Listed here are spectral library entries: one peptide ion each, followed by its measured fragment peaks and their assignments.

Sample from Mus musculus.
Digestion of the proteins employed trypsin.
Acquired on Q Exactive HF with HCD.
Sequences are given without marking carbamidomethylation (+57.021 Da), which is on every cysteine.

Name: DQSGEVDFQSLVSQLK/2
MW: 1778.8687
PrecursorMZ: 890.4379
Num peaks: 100
120.080 42 F immonium
129.065 11
129.102 31 y1-H2O
130.049 5
130.086 13 y1-NH3
133.060 67
136.075 23
145.060 9 int SG
147.112 26 y1
157.133 4
159.091 8
169.096 4
173.128 6 int SL-CO
175.118 8
181.060 5
183.148 6
184.071 5
185.091 6
185.164 6 int LV-CO
187.070 13 int GE
187.143 6
197.127 5
198.086 5
199.070 7
199.180 5
201.122 10 int SL
209.055 7
213.086 8
213.159 7 int LV
215.138 13
216.097 22 a2
226.081 13 b2-H2O
227.065 28 b2-NH3
229.117 7 int EV
235.106 4
242.148 4 int QL
243.132 5
244.091 100 b2
256.091 6 int SGE-H2O
260.195 19 y2
274.102 33 int SGE
276.133 6 int FQ
283.102 5
286.138 5 int GEV
287.134 7
288.201 5
296.086 9
313.113 9 b3-H2O
314.097 6 b3-NH3
325.186 5
329.181 6 int QSL
331.123 23 b3
348.136 5
353.107 11
370.135 13 b4-H2O
370.243 5 y3-H2O
371.116 7 b4-NH3
371.226 6 y3-NH3
373.170 9 int SGEV
385.133 7
388.144 5 b4
388.254 11 y3
389.126 5
391.160 5 int DFQ
398.165 9
401.169 4
470.186 7
475.285 76 y4
478.191 5 int DFQS
482.150 11
488.197 10
499.176 10 b5-H2O
500.159 10 b5-NH3
517.187 22 b5
555.348 8
573.265 8
574.354 35 y5
581.216 4
591.276 5
598.243 6 b6-H2O
616.254 7 b6
672.334 5
687.438 16 y6
690.346 10
774.469 45 y7
885.503 12 y8-NH3
902.528 27 y8
951.439 5
952.441 7
1049.596 35 y9
1053.489 6
1147.605 6 y10-NH3
1148.594 5
1164.623 79 y10
1166.600 13
1167.575 10
1263.690 47 y11
1392.738 9 y12
1449.755 25 y13
1536.787 31 y14
Probability: 99%